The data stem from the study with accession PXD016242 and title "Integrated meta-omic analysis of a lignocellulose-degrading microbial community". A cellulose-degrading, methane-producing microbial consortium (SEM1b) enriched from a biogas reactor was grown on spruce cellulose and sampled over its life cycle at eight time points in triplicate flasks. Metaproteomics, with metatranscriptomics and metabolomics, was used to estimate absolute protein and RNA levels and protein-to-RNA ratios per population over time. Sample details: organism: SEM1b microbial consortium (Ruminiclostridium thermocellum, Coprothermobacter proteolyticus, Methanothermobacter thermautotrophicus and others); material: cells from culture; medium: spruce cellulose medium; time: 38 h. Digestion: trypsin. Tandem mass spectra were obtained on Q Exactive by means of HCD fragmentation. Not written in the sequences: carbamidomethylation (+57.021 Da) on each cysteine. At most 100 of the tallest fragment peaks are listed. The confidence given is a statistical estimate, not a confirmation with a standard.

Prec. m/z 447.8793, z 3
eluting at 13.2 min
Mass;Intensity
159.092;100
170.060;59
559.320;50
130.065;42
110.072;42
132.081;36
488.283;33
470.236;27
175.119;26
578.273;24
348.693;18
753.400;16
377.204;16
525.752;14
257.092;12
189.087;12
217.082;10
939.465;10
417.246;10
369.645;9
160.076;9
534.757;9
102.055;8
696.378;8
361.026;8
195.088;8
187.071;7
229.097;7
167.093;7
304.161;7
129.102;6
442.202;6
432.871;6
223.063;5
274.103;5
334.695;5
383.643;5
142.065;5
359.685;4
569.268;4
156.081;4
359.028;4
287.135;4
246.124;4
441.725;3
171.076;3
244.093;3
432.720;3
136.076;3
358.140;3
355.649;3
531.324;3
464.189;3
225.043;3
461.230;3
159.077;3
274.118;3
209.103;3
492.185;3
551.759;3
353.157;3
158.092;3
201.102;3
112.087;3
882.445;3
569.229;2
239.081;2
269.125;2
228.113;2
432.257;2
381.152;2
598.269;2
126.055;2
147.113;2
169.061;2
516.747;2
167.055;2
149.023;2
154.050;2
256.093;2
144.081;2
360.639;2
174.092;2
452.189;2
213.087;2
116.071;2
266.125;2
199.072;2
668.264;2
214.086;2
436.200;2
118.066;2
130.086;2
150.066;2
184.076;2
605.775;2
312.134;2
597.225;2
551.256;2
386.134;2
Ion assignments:
ion	m/z
y1 +R	175.119
y2 +E	304.161
y3 +I	417.246
y4 +A	488.283
y5 +A	559.320
y6 +H	696.378
y6²⁺	348.693
y7 +G	753.400
y7²⁺	377.204
y8 +E	882.445
y8²⁺	441.725
y9 +G	939.465
y9²⁺	470.236
y10²⁺ +E	534.757
y11²⁺ +S	578.273
b2 +WS	274.118
y1-NH3	158.092
y2-NH3	287.135
y8-H2O²⁺	432.720
y9-H2O²⁺	461.230
y10-H2O²⁺	525.752
y11-H2O²⁺	569.268
a2	246.124
precursor-NH3³⁺	442.202
internal EG-CO	159.077
internal GH-CO	167.093
internal EG-H2O	169.061
internal EG	187.071
internal SE-CO	189.087
internal GH	195.088
internal SE-H2O	199.072
internal HA	209.103
internal SE	217.082
internal GEG	244.093
internal SEG-H2O	256.093
internal GHA	266.125
internal SEG	274.103
internal GEGH	381.152
Imm-E	102.055
Imm-H	110.072
Imm-R-NH3	112.087
Imm-W	159.092
Peptide candidates: {"WSEGEGHAAIER": "99%"}
Monoisotopic mass: 1340.6109 Da
Error: +3.8 ppm
Share of listed intensity explained: 62%
Cleavages seen: 11 of 11
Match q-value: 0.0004
Neutral mass: 1340.616 Da
Order not shown by the fragments: none